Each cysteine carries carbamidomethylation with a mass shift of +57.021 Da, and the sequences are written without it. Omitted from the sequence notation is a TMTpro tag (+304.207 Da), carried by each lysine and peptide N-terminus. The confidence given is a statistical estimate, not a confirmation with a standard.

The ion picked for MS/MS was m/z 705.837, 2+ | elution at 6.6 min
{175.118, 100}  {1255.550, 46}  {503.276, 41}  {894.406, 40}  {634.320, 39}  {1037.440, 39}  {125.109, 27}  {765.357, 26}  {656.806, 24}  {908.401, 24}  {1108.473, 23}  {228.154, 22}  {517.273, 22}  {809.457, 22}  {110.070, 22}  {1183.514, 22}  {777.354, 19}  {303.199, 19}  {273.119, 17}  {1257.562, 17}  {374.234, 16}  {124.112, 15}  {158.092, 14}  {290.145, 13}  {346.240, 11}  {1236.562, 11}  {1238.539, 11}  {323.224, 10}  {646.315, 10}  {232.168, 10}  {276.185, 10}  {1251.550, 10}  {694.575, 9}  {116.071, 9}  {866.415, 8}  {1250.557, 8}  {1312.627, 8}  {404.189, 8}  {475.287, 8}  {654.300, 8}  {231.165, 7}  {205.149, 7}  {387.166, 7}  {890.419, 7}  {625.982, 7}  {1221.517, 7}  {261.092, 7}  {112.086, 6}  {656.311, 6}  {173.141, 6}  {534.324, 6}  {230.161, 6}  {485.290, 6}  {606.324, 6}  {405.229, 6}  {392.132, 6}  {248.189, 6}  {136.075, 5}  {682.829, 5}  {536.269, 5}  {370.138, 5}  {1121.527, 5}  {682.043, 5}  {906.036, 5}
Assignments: [(175.12, "y1"), (894.41, "b5"), (634.32, "b3"), (765.36, "b4"), (517.27, "y4"), (777.35, "y6"), (273.12, "y2-NH3"), (158.09, "y1-NH3"), (290.15, "y2"), (1236.56, "b8"), (646.32, "y5"), (404.19, "y3"), (387.17, "y3-NH3"), (112.09, "imm R-NH3"), (606.32, "a3"), (1121.53, "b7")]
First choice: AE(-18.01)M(+15.99)MELNDR
Probability correct: 90%
Alternative assignments: nothing close
Modifications: dehydration on E2 and oxidation on M3
Calculated monoisotopic mass: 1409.6604 Da
Matched intensity: 36%
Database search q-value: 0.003
Protein: Glial fibrillary acidic protein (GFAP, P14136)
Position in protein: 71-79
Species: Homo sapiens

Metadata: The sample material stems from Homo sapiens. The protein sample was treated with trypsin for digestion. Fragmentation by HCD; spectra measured on Orbitrap Astral.